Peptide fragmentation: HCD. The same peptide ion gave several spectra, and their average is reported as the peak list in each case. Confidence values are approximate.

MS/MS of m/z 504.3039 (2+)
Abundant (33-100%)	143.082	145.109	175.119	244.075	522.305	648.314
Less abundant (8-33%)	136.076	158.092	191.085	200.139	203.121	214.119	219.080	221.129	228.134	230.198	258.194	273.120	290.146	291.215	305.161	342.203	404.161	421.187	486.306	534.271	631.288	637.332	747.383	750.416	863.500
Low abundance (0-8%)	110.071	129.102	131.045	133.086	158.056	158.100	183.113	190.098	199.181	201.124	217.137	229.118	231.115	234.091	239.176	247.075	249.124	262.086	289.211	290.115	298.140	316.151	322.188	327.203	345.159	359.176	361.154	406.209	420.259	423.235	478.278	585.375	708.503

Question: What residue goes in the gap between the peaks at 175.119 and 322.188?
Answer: Difference 147.069, in line with phenylalanine (F) (residue mass 147.068).

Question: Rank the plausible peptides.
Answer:
1. [+144.1021]-IIDVTFR | very strong, 99%

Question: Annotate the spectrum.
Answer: 175.119: y1 | 145.109: whole tag | 522.305: y4 | 486.306: b3 | 158.092: y1-NH3 | 750.416: y6 | 305.161: y2-NH3 | 258.194: b1 | 637.332: y5 | 230.198: a1 | 406.209: y3-NH3 | 322.188: y2 | 423.235: y3 | 316.151: int DVT | 585.375: b4 | 298.140: int DVT-H2O

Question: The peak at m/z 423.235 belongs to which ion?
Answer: m/z 423.235 is identified as y3, representing the last 3 residues (TFR), charge 1+.

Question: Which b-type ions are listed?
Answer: b1, b3 and b4.

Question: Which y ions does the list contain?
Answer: y1, y2, y3, y4, y5 and y6.